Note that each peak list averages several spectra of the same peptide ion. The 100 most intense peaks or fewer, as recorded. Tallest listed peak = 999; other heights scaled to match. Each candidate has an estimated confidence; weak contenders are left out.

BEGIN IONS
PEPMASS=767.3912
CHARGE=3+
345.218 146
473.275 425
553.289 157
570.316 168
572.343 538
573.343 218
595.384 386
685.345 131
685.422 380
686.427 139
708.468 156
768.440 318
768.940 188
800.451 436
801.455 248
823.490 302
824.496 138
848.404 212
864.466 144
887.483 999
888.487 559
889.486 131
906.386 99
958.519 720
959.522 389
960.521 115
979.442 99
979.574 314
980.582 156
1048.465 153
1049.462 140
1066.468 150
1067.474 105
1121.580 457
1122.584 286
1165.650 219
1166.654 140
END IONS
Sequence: GVVTNVDYMSIYASDLVQAVR
Confidence: near certain, 99%
Modifications: none; Chemical formula: C101H162N26O33S; Bonds covered: 13 of 20; Residues the ladder does not order: G1-V6, A19-R21
Fragment ions: 887.483 = y8, 958.519 = y9, 888.487 = y8 iso1, 572.343 = y5, 1121.580 = y10, 800.451 = y7, 473.275 = y4, 959.522 = y9 iso1, 685.422 = y6, 1122.584 = y10 iso1, 801.455 = y7 iso1, 573.343 = y5 iso1, 848.404 = b8, 570.316 = b6, 553.289 = b6-NH3, 1048.465 = b10-H2O, 1066.468 = b10, 345.218 = y3, 1049.462 = b10-H2O iso1, 686.427 = y6 iso1, 889.486 = y8 iso2, 685.345 = b7, 960.521 = y9 iso2, 1067.474 = b10 iso1, 979.442 = b9

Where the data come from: The sample originates from Zea mays. For these spectra the fragmentation method was CID.